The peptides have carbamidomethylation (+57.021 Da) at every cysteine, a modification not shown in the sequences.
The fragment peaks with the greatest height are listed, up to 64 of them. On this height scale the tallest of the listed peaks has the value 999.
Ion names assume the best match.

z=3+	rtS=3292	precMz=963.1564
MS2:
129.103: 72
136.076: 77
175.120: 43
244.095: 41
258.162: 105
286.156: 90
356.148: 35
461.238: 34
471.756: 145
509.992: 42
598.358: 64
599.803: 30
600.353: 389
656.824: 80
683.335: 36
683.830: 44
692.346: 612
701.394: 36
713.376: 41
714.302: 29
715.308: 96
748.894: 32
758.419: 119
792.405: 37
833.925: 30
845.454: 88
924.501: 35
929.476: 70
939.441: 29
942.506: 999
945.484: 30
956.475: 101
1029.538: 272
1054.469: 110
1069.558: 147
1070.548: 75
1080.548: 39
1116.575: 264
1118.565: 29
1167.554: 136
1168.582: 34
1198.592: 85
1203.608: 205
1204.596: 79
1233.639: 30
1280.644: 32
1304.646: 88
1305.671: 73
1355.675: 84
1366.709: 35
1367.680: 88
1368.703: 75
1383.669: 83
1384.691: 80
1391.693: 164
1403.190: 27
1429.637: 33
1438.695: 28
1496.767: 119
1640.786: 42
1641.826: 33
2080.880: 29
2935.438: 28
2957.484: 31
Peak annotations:
y1 +R: 175.120
y5: 600.353
y6 +T: 701.394
y7 +G: 758.419
y8 +S: 845.454
y9 +P: 942.506
y9^2: 471.756
y10 +S: 1029.538
y11 +S: 1116.575
y12 +S: 1203.608
y13 +T: 1304.646
y14 +S: 1391.693
b5: 598.358
b6 +D: 713.376
b8 +QD: 956.475
b9 +I: 1069.558
b10 +E: 1198.592
b10^2: 599.803
b11^2 +N: 656.824
b12 +A: 1383.669
b12^2: 692.346
b13 +L: 1496.767
b13^2: 748.894
b14^2 +S: 792.405
y9-H2O: 924.501
b8-NH3: 939.441
b12-H2O^2: 683.335
b12-NH3^2: 683.830
b15-H2O^2: 833.925
internal-DQ: 244.095
Match: KLDQLDQDIENALSTSSSPSGTPTNLR
Match confidence: 0.99
Matched intensity: 70%
Backbone bonds with an ion: 18 of 26
Source protein: Rho GTPase-activating protein 7 (DLC1, Q96QB1)
Position in protein: 361-387
Species: Homo sapiens
Measured neutral mass: 2886.447 Da
Stretches of unproven order: K1-L5, Q7-D8, P23-L26

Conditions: Material from Homo sapiens was analysed. The fragments were produced by HCD.